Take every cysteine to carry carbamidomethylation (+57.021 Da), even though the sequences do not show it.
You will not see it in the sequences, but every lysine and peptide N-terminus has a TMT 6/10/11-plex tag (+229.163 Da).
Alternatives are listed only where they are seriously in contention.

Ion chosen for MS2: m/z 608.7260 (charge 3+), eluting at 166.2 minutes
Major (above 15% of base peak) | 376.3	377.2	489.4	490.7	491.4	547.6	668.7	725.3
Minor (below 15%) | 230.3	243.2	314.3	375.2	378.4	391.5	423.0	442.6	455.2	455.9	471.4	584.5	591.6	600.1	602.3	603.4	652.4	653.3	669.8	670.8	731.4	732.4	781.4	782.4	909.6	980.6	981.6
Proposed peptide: VIPLEQAIELLK - 99%
Molecular formula: C80[13C]8H152N16[15N]2O22
Calculated monoisotopic mass: 1823.1538 Da
Backbone bonds with an ion: 8 of 11
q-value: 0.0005
Neutral mass: 1823.156 Da
Ions assigned: 376.3 = y1 | 377.2 = y1 M+1 | 455.2 = b6++ | 489.4 = y2 | 490.7 = b7++ | 547.6 = b8++ | 602.3 = y3 | 603.4 = y3 M+1 | 652.4 = b4 | 653.3 = b4 M+1 | 668.7 = b10++ | 725.3 = b11++ | 731.4 = y4 | 781.4 = b5 | 782.4 = b5 M+1 | 909.6 = b6 | 980.6 = b7

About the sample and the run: The sample was obtained from Paratrimastix pyriformis. Sample conditions: material: cells; tmt channels: differential centrifugation subcellular fractions (LOPIT). The enzyme used for digestion was trypsin. Instrument used: Orbitrap Fusion. Fragmentation used: CID. Expect fragment mass errors of up to 0.5 m/z.